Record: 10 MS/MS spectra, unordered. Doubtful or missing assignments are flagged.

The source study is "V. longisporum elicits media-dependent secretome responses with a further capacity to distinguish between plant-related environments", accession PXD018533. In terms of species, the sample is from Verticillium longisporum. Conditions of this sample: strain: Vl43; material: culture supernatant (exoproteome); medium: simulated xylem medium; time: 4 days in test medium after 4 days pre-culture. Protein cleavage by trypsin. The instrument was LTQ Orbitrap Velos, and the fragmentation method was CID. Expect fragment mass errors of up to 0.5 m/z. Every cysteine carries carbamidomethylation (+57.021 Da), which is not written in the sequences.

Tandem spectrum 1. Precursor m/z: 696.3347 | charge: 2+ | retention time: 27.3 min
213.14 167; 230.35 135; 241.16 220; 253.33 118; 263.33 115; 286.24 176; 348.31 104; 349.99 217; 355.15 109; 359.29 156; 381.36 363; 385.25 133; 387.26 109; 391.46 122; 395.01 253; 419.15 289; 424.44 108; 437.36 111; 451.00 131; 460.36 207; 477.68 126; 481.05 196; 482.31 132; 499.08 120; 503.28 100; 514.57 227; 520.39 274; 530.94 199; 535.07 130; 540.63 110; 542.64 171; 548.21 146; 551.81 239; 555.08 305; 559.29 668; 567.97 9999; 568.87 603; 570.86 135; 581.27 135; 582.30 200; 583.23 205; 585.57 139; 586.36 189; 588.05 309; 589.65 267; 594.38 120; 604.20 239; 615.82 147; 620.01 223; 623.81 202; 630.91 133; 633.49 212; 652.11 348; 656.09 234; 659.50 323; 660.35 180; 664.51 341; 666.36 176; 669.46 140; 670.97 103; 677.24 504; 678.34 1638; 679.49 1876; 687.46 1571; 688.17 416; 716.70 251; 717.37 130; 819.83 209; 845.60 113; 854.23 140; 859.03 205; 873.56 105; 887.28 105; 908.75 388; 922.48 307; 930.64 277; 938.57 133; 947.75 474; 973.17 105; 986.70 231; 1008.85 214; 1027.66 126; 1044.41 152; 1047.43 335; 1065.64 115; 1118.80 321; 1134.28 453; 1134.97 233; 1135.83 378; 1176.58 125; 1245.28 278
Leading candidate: WAPEQM[+15.9949]ITASNK, 0.99
Assignments:
  419.15 y4
  520.39 y5
  633.49 y6
  567.97 y10^2
  687.46 precursor-H2O^2

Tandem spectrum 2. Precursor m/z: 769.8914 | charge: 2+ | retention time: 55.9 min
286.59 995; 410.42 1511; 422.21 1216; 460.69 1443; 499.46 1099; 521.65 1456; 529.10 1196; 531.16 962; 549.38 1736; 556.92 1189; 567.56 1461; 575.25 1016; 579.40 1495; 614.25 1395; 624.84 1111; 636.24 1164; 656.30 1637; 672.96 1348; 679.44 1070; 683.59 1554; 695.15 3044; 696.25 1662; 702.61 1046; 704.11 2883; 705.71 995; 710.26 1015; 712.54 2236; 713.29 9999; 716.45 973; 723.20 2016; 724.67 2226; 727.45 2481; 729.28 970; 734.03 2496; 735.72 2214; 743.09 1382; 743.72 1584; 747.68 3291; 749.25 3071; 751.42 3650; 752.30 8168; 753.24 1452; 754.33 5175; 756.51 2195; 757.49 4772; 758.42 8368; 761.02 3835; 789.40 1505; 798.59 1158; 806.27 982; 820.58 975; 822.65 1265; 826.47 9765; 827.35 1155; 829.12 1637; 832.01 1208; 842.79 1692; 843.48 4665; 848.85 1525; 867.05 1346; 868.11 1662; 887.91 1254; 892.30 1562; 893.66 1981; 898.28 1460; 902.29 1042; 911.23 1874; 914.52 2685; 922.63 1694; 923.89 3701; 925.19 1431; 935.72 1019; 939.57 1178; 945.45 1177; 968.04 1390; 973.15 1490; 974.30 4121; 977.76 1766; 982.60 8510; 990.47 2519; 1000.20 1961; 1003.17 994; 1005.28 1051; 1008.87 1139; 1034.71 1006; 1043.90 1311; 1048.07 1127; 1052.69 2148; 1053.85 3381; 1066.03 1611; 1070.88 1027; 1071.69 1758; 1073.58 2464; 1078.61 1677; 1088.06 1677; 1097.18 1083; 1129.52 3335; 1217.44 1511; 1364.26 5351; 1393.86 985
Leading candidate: [-17.0265]-QGVAAFGVGGYQVFR, 0.99
Assignments:
  549.38 y4
  712.54 y5
  826.47 y7
  982.60 y9
  1129.52 y10
  614.25 b7
  713.29 b8
  990.47 b11
  751.42 y6-H2O
  752.30 b9-H2O or y6-NH3
  761.02 precursor-H2O^2

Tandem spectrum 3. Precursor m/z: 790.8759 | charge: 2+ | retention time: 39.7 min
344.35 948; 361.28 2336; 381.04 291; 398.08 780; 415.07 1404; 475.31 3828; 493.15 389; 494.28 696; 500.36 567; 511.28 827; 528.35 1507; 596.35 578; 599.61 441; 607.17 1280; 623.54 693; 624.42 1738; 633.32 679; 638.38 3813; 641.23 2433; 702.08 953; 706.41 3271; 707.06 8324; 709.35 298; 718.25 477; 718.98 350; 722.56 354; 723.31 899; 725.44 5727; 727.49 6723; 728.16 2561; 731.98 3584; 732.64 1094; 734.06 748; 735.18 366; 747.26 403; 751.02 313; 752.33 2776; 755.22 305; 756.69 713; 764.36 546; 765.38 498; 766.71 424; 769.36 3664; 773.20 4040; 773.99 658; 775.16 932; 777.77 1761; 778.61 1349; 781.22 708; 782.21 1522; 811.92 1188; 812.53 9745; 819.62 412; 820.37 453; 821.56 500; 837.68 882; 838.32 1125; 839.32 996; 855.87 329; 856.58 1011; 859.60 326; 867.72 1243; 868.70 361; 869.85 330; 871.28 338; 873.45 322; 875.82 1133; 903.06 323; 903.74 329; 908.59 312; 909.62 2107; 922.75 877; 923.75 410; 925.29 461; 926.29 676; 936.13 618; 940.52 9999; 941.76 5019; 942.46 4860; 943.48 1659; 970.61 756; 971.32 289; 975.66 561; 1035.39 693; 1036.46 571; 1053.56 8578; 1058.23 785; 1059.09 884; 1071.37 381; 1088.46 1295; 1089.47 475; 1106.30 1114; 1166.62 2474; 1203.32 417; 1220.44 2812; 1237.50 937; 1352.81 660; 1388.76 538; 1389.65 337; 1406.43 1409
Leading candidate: NNDALLQSSYNWR, 0.99
Assignments:
  361.28 y2
  475.31 y3
  638.38 y4
  725.44 y5
  812.53 y6
  940.52 y7
  1053.56 y8
  1166.62 y9
  1352.81 y11
  734.06 y12^2
  415.07 b4
  528.35 b5
  641.23 b6
  769.36 b7
  856.58 b8
  511.28 b5-NH3
  624.42 b6-NH3
  752.33 b7-NH3
  1088.46 b10-H2O
  1388.76 b12-H2O
  500.36 a5
  782.21 precursor-H2O^2

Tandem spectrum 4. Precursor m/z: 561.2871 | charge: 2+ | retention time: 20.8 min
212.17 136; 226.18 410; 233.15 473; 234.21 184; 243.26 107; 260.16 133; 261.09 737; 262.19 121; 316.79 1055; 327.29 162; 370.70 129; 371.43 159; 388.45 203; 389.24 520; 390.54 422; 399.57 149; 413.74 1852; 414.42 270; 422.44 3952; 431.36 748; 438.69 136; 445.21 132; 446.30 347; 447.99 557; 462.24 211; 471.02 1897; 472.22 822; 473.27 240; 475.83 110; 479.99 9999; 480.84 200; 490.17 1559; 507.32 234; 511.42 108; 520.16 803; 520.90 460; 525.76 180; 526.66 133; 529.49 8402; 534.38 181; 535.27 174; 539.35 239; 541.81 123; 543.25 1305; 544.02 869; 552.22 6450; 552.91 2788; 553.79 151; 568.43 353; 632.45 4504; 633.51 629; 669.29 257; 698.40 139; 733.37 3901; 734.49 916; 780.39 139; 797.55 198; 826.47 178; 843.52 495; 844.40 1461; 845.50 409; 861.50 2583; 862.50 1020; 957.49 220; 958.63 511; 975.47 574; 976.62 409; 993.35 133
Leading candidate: YPQTPM[+15.9949]QIK, 0.50 / YPQTPM[+15.9949]QLK, 0.50
The I/L forms fit the peaks equally well.
Assignments (first sequence):
  388.45 y3
  632.45 y5
  316.79 y5^2
  733.37 y6
  861.50 y7
  431.36 y7^2
  479.99 y8^2
  261.09 b2
  389.24 b3
  490.17 b4
  975.47 b8
  843.52 y7-H2O
  422.44 y7-H2O^2
  471.02 y8-H2O^2
  957.49 b8-H2O
  233.15 a2
  462.24 a4
  844.40 b7-H2O or y7-NH3
  552.22 precursor-H2O^2
  633.51 y5 isotope
  976.62 b8 isotope

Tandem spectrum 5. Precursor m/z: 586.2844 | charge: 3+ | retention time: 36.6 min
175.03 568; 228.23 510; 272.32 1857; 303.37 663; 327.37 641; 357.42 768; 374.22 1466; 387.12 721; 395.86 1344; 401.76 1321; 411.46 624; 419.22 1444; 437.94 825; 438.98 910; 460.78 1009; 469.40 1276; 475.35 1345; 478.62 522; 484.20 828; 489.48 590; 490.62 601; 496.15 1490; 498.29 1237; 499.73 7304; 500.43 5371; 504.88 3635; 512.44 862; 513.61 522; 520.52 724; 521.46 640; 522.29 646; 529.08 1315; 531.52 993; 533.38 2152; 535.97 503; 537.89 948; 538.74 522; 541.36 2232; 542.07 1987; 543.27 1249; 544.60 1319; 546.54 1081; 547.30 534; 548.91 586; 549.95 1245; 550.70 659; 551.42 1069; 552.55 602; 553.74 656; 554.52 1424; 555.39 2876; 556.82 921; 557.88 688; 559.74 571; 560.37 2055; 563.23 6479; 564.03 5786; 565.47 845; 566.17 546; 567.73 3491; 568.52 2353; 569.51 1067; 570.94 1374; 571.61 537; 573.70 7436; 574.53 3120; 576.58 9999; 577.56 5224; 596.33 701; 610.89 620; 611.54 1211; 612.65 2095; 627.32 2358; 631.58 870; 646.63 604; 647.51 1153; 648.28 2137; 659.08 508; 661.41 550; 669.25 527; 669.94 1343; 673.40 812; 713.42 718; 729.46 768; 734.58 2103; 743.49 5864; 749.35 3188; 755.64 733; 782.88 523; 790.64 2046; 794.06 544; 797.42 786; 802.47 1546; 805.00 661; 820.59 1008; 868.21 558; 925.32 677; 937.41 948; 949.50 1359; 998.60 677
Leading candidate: RAGNVEYFATDNFPR, 0.99
Assignments:
  175.03 y1
  272.32 y2
  419.22 y3
  533.38 y4
  648.28 y5
  749.35 y6
  820.59 y7
  484.20 y8^2
  228.23 b2
  498.29 b5
  627.32 b6
  395.86 b7^2
  937.41 b8
  469.40 b8^2
  504.88 b9^2
  555.39 b10^2
  669.94 b12^2
  743.49 b13^2
  546.54 b10-H2O^2
  734.58 b13-H2O^2

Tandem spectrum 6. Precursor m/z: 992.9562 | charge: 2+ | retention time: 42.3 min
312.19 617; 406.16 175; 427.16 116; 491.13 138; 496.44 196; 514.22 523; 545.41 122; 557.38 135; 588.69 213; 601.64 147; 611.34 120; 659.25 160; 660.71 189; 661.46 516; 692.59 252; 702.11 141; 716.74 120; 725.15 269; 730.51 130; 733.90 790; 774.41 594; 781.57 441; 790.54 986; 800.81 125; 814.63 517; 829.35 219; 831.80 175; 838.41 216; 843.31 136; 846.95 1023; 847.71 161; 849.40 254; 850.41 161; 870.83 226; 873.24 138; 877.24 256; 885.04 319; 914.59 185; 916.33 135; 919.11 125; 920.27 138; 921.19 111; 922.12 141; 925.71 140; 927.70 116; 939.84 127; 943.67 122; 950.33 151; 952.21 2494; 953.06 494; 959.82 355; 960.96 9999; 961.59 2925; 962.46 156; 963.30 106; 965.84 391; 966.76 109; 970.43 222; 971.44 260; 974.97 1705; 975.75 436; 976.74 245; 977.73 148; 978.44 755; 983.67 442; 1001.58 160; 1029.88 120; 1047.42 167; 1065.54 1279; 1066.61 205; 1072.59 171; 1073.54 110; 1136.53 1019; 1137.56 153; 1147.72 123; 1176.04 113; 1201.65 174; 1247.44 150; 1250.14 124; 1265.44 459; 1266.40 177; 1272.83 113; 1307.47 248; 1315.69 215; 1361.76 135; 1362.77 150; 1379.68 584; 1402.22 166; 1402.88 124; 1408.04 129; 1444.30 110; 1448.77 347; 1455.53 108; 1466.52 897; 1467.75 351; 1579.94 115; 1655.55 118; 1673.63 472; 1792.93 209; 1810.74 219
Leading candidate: YEILSNEASGM[+15.9949]LFSDHR, 0.99
Assignments:
  312.19 y2
  514.22 y4
  661.46 y5
  774.41 y6
  978.44 y8
  1065.54 y9
  1136.53 y10
  1265.44 y11
  1379.68 y12
  1466.52 y13
  733.90 y13^2
  790.54 y14^2
  846.95 y15^2
  849.40 b7
  1673.63 b15
  1810.74 b16
  1448.77 y13-H2O
  781.57 y14-H2O^2
  1307.47 b12-NH3
  1792.93 b16-H2O
  850.41 b7 isotope
  1066.61 y9 isotope
  1137.56 y10 isotope
  1266.40 y11 isotope

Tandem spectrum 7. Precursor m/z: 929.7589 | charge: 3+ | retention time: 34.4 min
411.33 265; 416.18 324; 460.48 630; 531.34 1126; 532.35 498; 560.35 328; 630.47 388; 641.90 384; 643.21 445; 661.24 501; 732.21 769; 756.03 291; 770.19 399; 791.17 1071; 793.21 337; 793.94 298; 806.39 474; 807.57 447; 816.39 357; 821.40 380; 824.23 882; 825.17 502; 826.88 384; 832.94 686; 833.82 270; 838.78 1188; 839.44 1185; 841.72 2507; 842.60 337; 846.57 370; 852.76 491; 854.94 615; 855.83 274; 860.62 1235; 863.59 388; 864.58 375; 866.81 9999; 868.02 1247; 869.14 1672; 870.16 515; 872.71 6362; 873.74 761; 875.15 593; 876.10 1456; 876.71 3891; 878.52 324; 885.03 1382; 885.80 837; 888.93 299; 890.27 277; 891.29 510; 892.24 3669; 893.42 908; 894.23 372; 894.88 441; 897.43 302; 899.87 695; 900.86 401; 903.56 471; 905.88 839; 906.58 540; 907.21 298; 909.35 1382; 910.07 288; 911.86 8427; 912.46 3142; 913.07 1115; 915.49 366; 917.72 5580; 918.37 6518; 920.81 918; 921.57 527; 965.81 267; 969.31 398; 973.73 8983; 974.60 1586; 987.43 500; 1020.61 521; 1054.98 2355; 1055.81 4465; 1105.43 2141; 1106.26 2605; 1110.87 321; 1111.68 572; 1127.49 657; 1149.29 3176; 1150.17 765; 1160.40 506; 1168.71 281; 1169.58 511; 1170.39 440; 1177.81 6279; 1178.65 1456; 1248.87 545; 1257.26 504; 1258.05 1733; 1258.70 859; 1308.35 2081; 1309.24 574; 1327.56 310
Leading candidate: ATTCGSTYYTTAQVNAAANAACQHVR, 0.98
Assignments:
  411.33 y3
  791.17 y15^2
  841.72 y16^2
  892.24 y17^2
  1054.98 y19^2
  1105.43 y20^2
  1149.29 y21^2
  1177.81 y22^2
  838.78 y23^3
  1308.35 y24^2
  416.18 b4-H2O
  987.43 b9-H2O
  872.71 y24^3 or b17-H2O^2
  973.73 y18^2 or b19^2

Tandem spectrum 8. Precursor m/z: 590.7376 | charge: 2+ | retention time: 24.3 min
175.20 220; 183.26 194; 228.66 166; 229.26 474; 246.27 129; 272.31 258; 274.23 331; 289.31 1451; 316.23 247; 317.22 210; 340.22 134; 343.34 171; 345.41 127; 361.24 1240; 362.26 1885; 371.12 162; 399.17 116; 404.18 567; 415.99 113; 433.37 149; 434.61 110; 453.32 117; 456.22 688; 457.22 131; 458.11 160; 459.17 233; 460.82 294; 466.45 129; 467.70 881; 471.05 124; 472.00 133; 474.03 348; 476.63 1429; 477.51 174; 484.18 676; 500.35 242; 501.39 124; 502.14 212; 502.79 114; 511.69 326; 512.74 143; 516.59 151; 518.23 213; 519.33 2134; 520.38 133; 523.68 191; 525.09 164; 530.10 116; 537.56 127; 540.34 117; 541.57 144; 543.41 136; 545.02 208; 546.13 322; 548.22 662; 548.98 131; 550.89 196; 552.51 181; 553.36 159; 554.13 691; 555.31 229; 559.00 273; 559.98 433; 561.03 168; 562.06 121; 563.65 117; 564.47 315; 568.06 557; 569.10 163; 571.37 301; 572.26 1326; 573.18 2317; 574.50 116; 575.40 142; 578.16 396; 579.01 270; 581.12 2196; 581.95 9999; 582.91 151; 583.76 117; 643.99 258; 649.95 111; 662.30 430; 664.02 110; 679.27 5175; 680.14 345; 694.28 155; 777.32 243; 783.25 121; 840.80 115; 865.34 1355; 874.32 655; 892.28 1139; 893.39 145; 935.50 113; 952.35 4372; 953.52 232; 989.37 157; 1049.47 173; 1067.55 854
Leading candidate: IDSWCDDNR, 0.99
Assignments:
  175.20 y1
  289.31 y2
  404.18 y3
  519.33 y4
  679.27 y5
  865.34 y6
  952.35 y7
  476.63 y7^2
  1067.55 y8
  229.26 b2
  316.23 b3
  777.32 b6
  892.28 b7
  272.31 y2-NH3
  467.70 y7-H2O^2
  484.18 b4-H2O
  874.32 b7-H2O
  581.95 precursor-H2O^2
  520.38 y4 isotope
  680.14 y5 isotope
  893.39 b7 isotope
  953.52 y7 isotope

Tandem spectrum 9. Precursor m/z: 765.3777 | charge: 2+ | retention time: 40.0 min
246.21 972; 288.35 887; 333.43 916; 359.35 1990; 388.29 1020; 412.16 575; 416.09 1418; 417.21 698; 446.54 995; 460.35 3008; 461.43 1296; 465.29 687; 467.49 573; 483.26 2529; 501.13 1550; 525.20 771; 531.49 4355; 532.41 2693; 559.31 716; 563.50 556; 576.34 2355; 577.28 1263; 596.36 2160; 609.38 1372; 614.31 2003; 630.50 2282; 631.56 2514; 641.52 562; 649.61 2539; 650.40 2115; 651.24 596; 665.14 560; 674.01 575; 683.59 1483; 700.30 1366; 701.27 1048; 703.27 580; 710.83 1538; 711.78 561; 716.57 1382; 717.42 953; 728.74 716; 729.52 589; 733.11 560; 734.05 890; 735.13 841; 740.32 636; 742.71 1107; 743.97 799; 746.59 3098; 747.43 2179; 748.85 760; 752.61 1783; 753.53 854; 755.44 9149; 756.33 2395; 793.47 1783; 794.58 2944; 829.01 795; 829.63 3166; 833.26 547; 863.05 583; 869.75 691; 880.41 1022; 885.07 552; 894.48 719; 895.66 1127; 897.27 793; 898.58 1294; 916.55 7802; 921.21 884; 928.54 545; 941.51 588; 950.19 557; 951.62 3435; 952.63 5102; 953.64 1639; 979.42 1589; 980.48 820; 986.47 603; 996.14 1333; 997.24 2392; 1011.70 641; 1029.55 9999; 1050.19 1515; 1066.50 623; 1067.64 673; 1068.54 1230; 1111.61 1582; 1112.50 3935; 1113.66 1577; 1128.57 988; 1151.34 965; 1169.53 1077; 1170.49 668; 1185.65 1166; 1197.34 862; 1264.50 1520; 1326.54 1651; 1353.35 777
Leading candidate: ASADGVISGYYLEGK, 0.99
Assignments:
  333.43 y3
  446.54 y4
  609.38 y5
  829.63 y7
  916.55 y8
  1029.55 y9
  1128.57 y10
  1185.65 y11
  501.13 b6
  614.31 b7
  1326.54 b13
  755.44 y6-NH3
  898.58 y8-H2O
  1011.70 y9-H2O
  1111.61 y10-NH3
  483.26 b6-H2O
  596.36 b7-H2O
  740.32 b9-H2O
  1066.50 b11-H2O

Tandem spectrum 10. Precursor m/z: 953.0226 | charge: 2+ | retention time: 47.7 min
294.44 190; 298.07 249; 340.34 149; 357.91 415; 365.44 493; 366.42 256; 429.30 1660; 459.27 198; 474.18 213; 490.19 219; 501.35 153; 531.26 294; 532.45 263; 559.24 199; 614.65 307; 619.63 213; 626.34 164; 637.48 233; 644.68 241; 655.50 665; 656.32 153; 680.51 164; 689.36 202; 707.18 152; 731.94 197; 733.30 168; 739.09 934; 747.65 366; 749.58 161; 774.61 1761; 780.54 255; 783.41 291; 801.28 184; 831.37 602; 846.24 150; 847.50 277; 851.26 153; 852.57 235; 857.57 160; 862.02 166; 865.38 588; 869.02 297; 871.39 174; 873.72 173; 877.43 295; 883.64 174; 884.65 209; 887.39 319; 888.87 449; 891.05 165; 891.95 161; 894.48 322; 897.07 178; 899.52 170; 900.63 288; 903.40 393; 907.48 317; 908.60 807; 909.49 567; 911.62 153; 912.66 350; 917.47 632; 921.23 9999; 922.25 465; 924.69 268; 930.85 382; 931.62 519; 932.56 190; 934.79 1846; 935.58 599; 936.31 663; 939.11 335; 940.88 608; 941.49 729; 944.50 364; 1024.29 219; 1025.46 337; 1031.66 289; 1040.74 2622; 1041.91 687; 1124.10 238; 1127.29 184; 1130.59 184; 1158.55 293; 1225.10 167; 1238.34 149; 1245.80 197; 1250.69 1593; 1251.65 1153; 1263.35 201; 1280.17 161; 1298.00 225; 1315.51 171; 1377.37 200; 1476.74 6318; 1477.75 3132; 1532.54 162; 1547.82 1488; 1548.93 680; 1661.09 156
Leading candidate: M[+15.9949]PIAPEPLPPVSEGLTLK, 0.99
Assignments:
  474.18 y4
  531.26 y5
  1040.74 y10
  1250.69 y12
  1476.74 y14
  739.09 y14^2
  1547.82 y15
  774.61 y15^2
  429.30 b4
  865.38 b8
  1158.55 b11
  847.50 b8-H2O
  1041.91 y10 isotope
  1251.65 y12 isotope
  1477.75 y14 isotope
  1548.93 y15 isotope